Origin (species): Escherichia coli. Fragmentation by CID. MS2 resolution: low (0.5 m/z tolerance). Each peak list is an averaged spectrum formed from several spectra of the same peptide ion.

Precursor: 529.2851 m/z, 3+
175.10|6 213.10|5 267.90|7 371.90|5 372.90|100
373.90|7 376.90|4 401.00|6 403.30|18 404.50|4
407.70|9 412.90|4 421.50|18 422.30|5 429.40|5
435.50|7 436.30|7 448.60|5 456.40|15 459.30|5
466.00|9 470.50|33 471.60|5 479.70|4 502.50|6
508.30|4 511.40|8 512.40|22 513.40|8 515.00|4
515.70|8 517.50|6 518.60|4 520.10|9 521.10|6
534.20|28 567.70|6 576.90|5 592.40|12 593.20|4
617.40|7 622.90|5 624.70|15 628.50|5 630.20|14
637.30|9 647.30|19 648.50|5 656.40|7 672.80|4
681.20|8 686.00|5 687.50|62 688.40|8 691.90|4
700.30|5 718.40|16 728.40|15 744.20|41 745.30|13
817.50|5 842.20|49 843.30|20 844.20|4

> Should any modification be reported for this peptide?
None.

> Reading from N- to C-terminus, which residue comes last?
Arginine, R.

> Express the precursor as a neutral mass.
Evaluating 3 × (m/z − 1.00728) gives 1584.833 Da.

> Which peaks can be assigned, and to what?
  372.90 y_6 2+
  687.50 y_11 2+
  842.20 b_7
  744.20 y_12 2+ or y_6
  470.50 b_8 2+
  534.20 y_4
  843.30 b_7 iso1
  647.30 y_5
  421.50 b_7 2+
  403.30 y_3
  456.40 b_4
  630.20 y_10 2+ or y_5-NH3
  592.40 b_10 2+
  466.00 y_7 2+
  656.40 b_6
  175.10 y_1
  213.10 b_2

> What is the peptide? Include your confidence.
VLDKEAWPLMVER, 0.99

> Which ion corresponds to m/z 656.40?
The signal at m/z 656.40 corresponds to b_6, namely the first 6 residues (VLDKEA), charge 1+.

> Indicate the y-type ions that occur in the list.
y1, y3, y4, y5, y6, y7 and y11.

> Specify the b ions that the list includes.
b2, b4, b6, b7, b8 and b10.